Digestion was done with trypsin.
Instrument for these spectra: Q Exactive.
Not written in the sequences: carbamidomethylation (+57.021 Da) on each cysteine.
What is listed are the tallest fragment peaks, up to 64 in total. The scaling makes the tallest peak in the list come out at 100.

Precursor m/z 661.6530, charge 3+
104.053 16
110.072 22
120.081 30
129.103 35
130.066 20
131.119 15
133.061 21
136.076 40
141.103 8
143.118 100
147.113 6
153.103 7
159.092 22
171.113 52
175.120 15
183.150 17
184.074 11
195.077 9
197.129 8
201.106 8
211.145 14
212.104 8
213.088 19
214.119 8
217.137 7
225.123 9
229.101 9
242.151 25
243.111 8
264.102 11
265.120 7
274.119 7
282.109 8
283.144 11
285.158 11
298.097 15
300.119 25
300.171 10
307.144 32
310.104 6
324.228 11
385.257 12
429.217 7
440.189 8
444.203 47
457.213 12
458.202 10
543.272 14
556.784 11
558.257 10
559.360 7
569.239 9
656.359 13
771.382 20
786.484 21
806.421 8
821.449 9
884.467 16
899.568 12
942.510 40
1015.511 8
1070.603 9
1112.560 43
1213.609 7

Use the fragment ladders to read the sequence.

Precursor at m/z 661.6530 and 3+, hence neutral mass 1981.937 Da.

With water plus a proton (19.018) as the starting point, the y ladder from the C-terminus reads:
y1 147.113: +128.095 = K
y2 307.144: +160.031 = C(+57.02)
y3 444.203: +137.059 = H
y4 543.272: +99.069 = V
y5 656.359: +113.087 = L/I
y6 771.382: +115.023 = D
y7 884.467: +113.085 = L/I
y8 1015.511: +131.044 = M
y9 1112.560: +97.049 = P
y10 1213.609: +101.049 = T
Last y -> MH+ (whole peptide): 769.34 = a stretch that the mass alone does not identify

Here is the b series, read from the N-terminus and starting from a proton (1.007):
b2 171.113: +170.106 = a mass that would fit A + V, or G + L/I
b3 285.158: +114.045 = N

Between the cleavages of b 285.158 and y 1213.609, by the precursor mass: 485.18 = a stretch that the mass alone does not identify

Together the steps give {170.106}N{485.18}TPMLDLVHCK, with each open stretch written as its mass. Each L may be isoleucine.

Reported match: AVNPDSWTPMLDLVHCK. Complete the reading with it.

Gap 170.106 -> AV (170.106)
Gap 485.18 -> PDSW (485.191)
Total: 1981.939 Da calculated, 1981.937 Da from the precursor.

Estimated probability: 0.99
Matched peaks: 147.113 is y1; 307.144 is y2; 444.203 is y3; 543.272 is y4; 656.359 is y5; 771.382 is y6; 884.467 is y7; 1015.511 is y8; 1112.560 is y9; 556.784 is y9++; 1213.609 is y10; 171.113 is b2; 285.158 is b3; 129.103 is y1-H2O; 153.103 is b2-H2O; 143.118 is a2; 201.106 is int PM-CO; 212.104 is int NP; 213.088 is int PD; 214.119 is int VN; 229.101 is int PM; 274.119 is int SW; 282.109 is int PDS-H2O; 298.097 is int HC; 300.119 is int PDS; 457.213 is int PMLD; 104.053 is Imm-M; 110.072 is Imm-H; 159.092 is Imm-W